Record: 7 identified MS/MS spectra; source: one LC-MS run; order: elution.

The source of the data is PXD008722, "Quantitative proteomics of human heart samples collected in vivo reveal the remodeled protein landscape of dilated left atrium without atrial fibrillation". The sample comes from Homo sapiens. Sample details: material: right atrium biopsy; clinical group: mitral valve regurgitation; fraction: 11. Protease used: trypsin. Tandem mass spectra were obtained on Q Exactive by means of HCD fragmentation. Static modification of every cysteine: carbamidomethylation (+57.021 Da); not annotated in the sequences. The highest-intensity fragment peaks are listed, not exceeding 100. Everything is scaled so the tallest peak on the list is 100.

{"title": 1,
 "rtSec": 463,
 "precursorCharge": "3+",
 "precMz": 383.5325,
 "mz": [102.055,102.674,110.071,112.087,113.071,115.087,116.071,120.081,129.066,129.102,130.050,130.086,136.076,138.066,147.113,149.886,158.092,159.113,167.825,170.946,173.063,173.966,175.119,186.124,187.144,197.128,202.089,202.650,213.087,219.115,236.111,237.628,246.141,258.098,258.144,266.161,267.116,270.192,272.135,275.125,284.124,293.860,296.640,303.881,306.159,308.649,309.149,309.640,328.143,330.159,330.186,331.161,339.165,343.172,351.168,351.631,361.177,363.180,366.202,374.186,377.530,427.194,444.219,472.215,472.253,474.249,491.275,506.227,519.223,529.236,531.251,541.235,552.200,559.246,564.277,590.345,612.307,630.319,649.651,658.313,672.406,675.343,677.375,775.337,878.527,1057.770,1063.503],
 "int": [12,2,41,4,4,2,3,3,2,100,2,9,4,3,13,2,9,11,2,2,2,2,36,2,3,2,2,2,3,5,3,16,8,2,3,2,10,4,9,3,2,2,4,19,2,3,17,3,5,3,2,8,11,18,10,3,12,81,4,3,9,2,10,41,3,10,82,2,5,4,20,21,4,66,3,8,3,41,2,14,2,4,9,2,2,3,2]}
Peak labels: 102.055 = immonium E; 112.087 = immonium R-NH3; 158.092 = y1-NH3; 175.119 = y1; 186.124 = int KG; 237.628 = y4-NH3²⁺; 246.141 = y4²⁺; 272.135 = b2; 306.159 = y2; 330.186 = y6-H2O²⁺; 343.172 = b3; 363.180 = y3; 377.530 = p-H2O³⁺; 444.219 = a4; 472.215 = b4; 474.249 = y4-NH3; 491.275 = y4; 531.251 = a5; 541.235 = b5-H2O; 559.246 = b5; 590.345 = y5; 630.319 = a6; 658.313 = b6; 677.375 = y6
Possible identities:
- RN(+0.98)AESVKGMR (90%)
Modified residues: deamidation on N2; Precursor error: -1.0 ppm; Explained intensity: 57%; Bond coverage: 8 of 9; Measured neutral mass: 1147.576 Da

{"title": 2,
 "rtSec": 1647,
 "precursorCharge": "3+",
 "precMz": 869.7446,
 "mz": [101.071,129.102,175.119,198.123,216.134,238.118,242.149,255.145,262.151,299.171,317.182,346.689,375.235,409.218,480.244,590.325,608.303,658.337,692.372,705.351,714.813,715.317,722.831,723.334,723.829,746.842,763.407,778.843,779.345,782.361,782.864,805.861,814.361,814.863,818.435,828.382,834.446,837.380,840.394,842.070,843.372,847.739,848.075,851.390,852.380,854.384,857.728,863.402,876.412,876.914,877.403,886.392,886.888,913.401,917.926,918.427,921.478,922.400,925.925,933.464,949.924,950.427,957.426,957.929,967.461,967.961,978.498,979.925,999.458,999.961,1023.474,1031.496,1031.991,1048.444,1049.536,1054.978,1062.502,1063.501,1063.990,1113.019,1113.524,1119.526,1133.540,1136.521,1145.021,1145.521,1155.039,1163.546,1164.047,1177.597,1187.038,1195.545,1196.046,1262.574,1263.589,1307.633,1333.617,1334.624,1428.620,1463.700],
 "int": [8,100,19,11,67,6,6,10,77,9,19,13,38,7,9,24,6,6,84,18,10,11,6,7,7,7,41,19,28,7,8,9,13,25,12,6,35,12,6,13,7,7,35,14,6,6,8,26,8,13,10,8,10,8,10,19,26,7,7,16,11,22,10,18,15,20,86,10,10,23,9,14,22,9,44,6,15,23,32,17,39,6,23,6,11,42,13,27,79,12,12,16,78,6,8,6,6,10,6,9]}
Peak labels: 101.071 = immonium Q; 175.119 = y1; 198.123 = b2-H2O; 216.134 = b2; 262.151 = y2; 299.171 = b3-H2O; 317.182 = b3; 346.689 = y6²⁺; 409.218 = y3; 480.244 = b4; 608.303 = b5; 692.372 = y6; 714.813 = b11²⁺; 715.317 = b11²⁺ isotope; 763.407 = y7; 778.843 = b12²⁺; 779.345 = b12²⁺ isotope; 814.361 = b13²⁺; 814.863 = b13²⁺ isotope; 834.446 = y8; 837.380 = b7-NH3; 847.739 = p-CH4SO³⁺; 848.075 = p-CH4SO³⁺ isotope; 863.402 = p-NH3³⁺; 876.412 = y16²⁺; 876.914 = y16²⁺ isotope; 886.392 = b15²⁺; 886.888 = b15²⁺ isotope; 913.401 = b16-NH3²⁺; 917.926 = y17-CH4SO²⁺; 918.427 = y17-CH4SO²⁺ isotope; 921.478 = y9; 949.924 = y17²⁺; 950.427 = y17²⁺ isotope; 957.426 = b17²⁺; 957.929 = b17²⁺ isotope; 967.461 = y18-CH4SO²⁺; 967.961 = y18-CH4SO²⁺ isotope; 978.498 = y10; 999.458 = y18²⁺; 999.961 = y18²⁺ isotope; 1049.536 = y11; 1054.978 = y19-NH3²⁺; 1113.019 = y20-CH4SO²⁺; 1113.524 = y20-CH4SO²⁺ isotope; 1145.021 = y20²⁺; 1145.521 = y20²⁺ isotope; 1163.546 = y21-CH4SO²⁺; 1164.047 = y21-CH4SO²⁺ isotope; 1177.597 = y12; 1187.038 = y21-NH3²⁺; 1195.545 = y21²⁺; 1196.046 = y21²⁺ isotope; 1428.620 = b11
Possible identities:
- SKTYQVM(+15.99)RECEQAGSAAPSVFSR with an M+2 precursor (99%)
Modified residues: oxidation on M7; Explained intensity: 68%; Bond coverage: 16 of 22; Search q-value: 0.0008; Protein's organism: Homo sapiens; Measured neutral mass: 2606.212 Da (M+2 peak)

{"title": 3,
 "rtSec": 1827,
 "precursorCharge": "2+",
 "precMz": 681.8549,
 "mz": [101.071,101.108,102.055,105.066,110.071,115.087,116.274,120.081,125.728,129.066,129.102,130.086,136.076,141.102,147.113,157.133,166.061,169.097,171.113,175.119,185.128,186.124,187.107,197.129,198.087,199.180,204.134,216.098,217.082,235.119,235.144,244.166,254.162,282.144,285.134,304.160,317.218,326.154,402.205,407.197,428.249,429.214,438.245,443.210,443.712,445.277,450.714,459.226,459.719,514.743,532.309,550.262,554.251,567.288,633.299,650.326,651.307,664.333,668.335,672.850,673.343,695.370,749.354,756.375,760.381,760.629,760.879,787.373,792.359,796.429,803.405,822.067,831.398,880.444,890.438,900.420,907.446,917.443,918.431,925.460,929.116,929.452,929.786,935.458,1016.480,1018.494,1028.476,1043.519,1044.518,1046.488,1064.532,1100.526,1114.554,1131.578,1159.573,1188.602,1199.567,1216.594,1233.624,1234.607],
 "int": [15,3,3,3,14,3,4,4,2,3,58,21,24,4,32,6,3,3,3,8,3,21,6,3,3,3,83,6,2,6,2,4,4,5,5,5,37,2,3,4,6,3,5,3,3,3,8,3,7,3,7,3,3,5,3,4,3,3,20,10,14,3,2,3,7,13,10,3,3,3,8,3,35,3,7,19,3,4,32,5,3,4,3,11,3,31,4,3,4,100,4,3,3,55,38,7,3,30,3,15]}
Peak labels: 101.071 = immonium Q; 101.108 = immonium K; 102.055 = immonium E; 129.102 = y1-H2O; 130.086 = y1-NH3; 136.076 = immonium Y; 147.113 = y1; 171.113 = int LG; 186.124 = y2-H2O; 187.107 = y2-NH3; 198.087 = int SQ-H2O; 204.134 = y2; 216.098 = int SQ; 282.144 = b3; 317.218 = y3; 407.197 = b7-H2O²⁺; 428.249 = y4-NH3; 438.245 = b4; 445.277 = y4; 450.714 = b8-H2O²⁺; 459.719 = b8²⁺; 514.743 = b9-H2O²⁺; 532.309 = y5; 550.262 = b5-NH3; 567.288 = b5; 650.326 = b6-H2O; 651.307 = b6-NH3; 668.335 = b6; 672.850 = p-H2O²⁺; 673.343 = p-NH3²⁺; 695.370 = y6; 803.405 = a7; 831.398 = b7; 890.438 = a8; 900.420 = b8-H2O; 907.446 = y8-H2O; 918.431 = b8; 925.460 = y8; 1018.494 = a9; 1028.476 = b9-H2O; 1046.488 = b9; 1064.532 = y9-NH3; 1131.578 = a10; 1159.573 = b10; 1188.602 = a11; 1199.567 = b11-NH3; 1216.594 = b11
Possible identities:
- AD(-18.01)LRETYSQLGK (85%)
- something unlisted (15%)
Modified residues: dehydration on D2; Precursor error: +1.0 ppm; Explained intensity: 78%; Bond coverage: 9 of 11; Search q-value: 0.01; Protein's organism: Homo sapiens; Measured neutral mass: 1361.695 Da

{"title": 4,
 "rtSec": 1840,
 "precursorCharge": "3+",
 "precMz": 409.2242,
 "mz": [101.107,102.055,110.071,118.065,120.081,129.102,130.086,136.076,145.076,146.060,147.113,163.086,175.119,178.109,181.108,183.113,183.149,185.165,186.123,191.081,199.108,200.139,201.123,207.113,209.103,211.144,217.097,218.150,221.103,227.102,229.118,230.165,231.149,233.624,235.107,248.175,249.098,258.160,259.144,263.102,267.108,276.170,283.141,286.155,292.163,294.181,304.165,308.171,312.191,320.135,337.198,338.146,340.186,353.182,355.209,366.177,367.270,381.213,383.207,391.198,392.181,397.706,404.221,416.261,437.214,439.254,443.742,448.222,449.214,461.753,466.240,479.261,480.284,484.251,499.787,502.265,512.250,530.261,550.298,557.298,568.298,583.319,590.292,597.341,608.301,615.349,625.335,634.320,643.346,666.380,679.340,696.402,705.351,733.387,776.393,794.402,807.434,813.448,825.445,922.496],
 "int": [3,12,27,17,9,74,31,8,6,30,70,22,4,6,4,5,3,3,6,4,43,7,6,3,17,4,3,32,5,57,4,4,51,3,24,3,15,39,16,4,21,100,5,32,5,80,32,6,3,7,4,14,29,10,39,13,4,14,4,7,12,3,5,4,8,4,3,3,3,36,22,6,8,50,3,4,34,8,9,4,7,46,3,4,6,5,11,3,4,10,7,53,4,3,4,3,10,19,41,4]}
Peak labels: 101.107 = immonium K; 102.055 = immonium E; 110.071 = immonium H; 129.102 = y1-H2O; 130.086 = y1-NH3; 147.113 = y1; 163.086 = a1; 178.109 = y3²⁺; 181.108 = int HA-CO; 183.149 = int LP-CO; 199.108 = int PE-CO; 200.139 = y2-H2O; 201.123 = y2-NH3; 209.103 = int HA; 211.144 = int LP; 218.150 = y2; 227.102 = int PE; 229.118 = int VE; 233.624 = y4-H2O²⁺; 249.098 = int EH-H2O; 267.108 = int EH; 276.170 = a2; 286.155 = b2-H2O; 292.163 = y5²⁺; 304.165 = b2; 308.171 = y8³⁺; 320.135 = int EHA-H2O; 337.198 = y3-H2O; 338.146 = int EHA; 340.186 = int LPE; 355.209 = y3; 366.177 = int VEH; 383.207 = b3-H2O; 404.221 = y7-H2O²⁺; 437.214 = int VEHA; 439.254 = int PELV; 461.753 = y8²⁺; 466.240 = y4-H2O; 479.261 = int LVEH; 484.251 = y4; 502.265 = a4; 512.250 = b4-H2O; 530.261 = b4; 568.298 = int PELVE; 583.319 = y5; 615.349 = a5; 625.335 = b5-H2O; 643.346 = b5; 696.402 = y6; 705.351 = int PELVEH; 807.434 = y7-H2O; 825.445 = y7; 922.496 = y8
Possible identities:
- W(+3.99)LPELVEHAK (90%)
Modified residues: oxidation to kynurenine on W1; Precursor error: +0.4 ppm; Explained intensity: 70%; Bond coverage: 8 of 9; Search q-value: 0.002; Protein's organism: Homo sapiens; Measured neutral mass: 1224.651 Da

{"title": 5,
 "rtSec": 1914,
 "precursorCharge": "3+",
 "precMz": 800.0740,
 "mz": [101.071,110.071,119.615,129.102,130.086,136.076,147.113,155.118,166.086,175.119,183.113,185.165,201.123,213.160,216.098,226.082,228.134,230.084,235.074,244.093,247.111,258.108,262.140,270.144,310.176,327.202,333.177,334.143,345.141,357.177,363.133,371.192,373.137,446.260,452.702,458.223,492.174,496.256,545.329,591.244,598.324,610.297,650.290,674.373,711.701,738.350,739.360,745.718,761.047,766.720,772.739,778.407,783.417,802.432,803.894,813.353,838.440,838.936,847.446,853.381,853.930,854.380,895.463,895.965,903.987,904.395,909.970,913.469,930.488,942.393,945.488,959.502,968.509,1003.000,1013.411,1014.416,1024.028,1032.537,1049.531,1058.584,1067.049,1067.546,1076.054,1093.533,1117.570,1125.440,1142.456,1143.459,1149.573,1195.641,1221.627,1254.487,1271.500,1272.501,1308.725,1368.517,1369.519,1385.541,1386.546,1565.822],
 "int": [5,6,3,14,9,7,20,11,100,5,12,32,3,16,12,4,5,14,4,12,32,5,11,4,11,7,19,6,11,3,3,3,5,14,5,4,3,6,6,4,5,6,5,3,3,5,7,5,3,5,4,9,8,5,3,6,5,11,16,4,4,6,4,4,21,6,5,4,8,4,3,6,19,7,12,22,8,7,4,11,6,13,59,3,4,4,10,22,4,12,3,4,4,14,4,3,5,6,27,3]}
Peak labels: 101.071 = immonium Q; 110.071 = immonium H; 129.102 = y1-H2O; 130.086 = y1-NH3; 147.113 = y1; 183.113 = b2-CH4SO; 247.111 = b2; 262.140 = y2; 270.144 = b3-CH4SO; 333.177 = y3; 334.143 = b3; 345.141 = int SQE; 357.177 = int QEV; 363.133 = int M(+15.99)SQ; 371.192 = int QEI; 446.260 = y4; 458.223 = int SQEI; 492.174 = int M(+15.99)SQE; 545.329 = y5; 591.244 = b5; 598.324 = y10²⁺; 674.373 = y6; 766.720 = y19³⁺; 778.407 = p-CH4SO³⁺; 783.417 = y13²⁺; 802.432 = y7; 838.440 = y14-H2O²⁺; 838.936 = y14-NH3²⁺; 847.446 = y14²⁺; 903.987 = y15²⁺; 913.469 = y8-NH3; 930.488 = y8; 959.502 = y16-H2O²⁺; 968.509 = y16²⁺; 1032.537 = y17²⁺; 1058.584 = y9; 1067.049 = y18-H2O²⁺; 1067.546 = y18-NH3²⁺; 1076.054 = y18²⁺; 1117.570 = y19-CH4SO²⁺; 1149.573 = y19²⁺; 1195.641 = y10; 1308.725 = y11; 1565.822 = y13
Possible identities:
- VM(+15.99)SQEIQEQLHKQQEVIADK with an M+1 precursor (99%)
Modified residues: oxidation on M2; Explained intensity: 46%; Bond coverage: 18 of 19; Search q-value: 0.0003; Protein's organism: Homo sapiens; Measured neutral mass: 2397.200 Da (M+1 peak)

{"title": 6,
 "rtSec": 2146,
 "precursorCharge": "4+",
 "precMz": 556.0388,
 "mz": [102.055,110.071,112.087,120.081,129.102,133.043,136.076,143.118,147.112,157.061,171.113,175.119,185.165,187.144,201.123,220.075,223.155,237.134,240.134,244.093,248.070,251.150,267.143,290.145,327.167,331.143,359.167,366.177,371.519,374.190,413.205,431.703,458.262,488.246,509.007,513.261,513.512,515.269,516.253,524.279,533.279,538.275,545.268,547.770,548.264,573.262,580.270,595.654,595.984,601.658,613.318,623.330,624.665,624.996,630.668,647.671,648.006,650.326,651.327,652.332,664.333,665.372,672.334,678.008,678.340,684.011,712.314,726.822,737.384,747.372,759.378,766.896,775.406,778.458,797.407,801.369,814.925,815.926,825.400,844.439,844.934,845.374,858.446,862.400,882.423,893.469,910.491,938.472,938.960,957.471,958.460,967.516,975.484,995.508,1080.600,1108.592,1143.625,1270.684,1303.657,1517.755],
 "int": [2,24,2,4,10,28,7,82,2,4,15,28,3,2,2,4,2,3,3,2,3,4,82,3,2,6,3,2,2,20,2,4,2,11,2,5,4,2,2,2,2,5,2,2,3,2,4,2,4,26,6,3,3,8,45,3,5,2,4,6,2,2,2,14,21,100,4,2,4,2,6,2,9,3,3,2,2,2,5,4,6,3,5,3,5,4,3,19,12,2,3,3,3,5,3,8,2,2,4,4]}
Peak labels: 110.071 = immonium H; 112.087 = immonium R-NH3; 133.043 = immonium C(cam); 143.118 = a2; 171.113 = b2; 175.119 = y1; 220.075 = int CS-CO; 223.155 = int LH-CO; 248.070 = int CS; 251.150 = int LH; 267.143 = y4²⁺; 290.145 = y2; 327.167 = b6-H2O²⁺; 331.143 = b3; 359.167 = int DSR; 366.177 = int HLD; 371.519 = y9³⁺; 374.190 = y6²⁺; 431.703 = y7²⁺; 488.246 = y8²⁺; 513.261 = y17⁴⁺; 513.512 = y17⁴⁺ isotope; 515.269 = y4-H2O; 516.253 = y4-NH3; 533.279 = y4; 547.770 = y9-H2O²⁺; 548.264 = y9-NH3²⁺; 601.658 = y15³⁺; 613.318 = y10²⁺; 623.330 = b11²⁺; 630.668 = y16³⁺; 684.011 = y17³⁺; 737.384 = b13²⁺; 747.372 = y6; 766.896 = y13-NH3²⁺; 775.406 = y13²⁺; 844.439 = b15²⁺; 844.934 = b15²⁺ isotope; 845.374 = y7-NH3; 862.400 = y7; 882.423 = b8; 893.469 = y15-NH3²⁺; 957.471 = y8-H2O; 958.460 = y8-NH3; 967.516 = a9; 975.484 = y8; 995.508 = b9; 1080.600 = a10; 1108.592 = b10
Possible identities:
- GLCSPRPNILHLDVDSRDR with an M+1 precursor (99%)
Modified residues: only the fixed ones; Explained intensity: 73%; Bond coverage: 13 of 18; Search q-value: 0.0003; Protein's organism: Homo sapiens; Measured neutral mass: 2220.126 Da (M+1 peak)

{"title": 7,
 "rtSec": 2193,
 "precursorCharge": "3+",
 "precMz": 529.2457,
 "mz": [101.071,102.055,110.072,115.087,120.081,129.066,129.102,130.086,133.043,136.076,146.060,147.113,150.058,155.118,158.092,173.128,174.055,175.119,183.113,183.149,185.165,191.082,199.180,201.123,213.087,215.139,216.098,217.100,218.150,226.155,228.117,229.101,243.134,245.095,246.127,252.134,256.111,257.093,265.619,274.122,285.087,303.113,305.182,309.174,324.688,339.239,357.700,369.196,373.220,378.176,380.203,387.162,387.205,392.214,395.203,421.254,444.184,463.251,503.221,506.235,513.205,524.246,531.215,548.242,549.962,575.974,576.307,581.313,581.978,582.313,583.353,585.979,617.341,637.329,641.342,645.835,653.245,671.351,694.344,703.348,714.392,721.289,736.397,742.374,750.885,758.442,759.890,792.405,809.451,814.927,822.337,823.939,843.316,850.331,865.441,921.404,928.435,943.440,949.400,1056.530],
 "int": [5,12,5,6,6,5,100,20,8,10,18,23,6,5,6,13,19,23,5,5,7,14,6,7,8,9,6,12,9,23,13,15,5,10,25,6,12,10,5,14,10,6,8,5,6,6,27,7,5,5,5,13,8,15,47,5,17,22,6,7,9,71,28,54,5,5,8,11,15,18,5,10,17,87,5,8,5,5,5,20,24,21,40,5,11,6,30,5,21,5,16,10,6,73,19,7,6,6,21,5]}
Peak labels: 102.055 = immonium E; 136.076 = immonium Y; 158.092 = y1-NH3; 175.119 = y1; 378.176 = y3-NH3; 387.162 = b3; 395.203 = y3; 444.184 = b4; 503.221 = a5; 506.235 = y4-H2O; 513.205 = b5-H2O; 524.246 = y4; 531.215 = b5; 637.329 = y5; 721.289 = b6; 736.397 = y6; 822.337 = a7; 850.331 = b7; 865.441 = y7; 921.404 = a8; 949.400 = b8
Possible identities:
- RDDGSW(+3.99)EVIEGYR (90%)
Modified residues: oxidation to kynurenine on W6; Precursor error: -1.0 ppm; Explained intensity: 36%; Bond coverage: 9 of 12; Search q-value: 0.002; Measured neutral mass: 1584.715 Da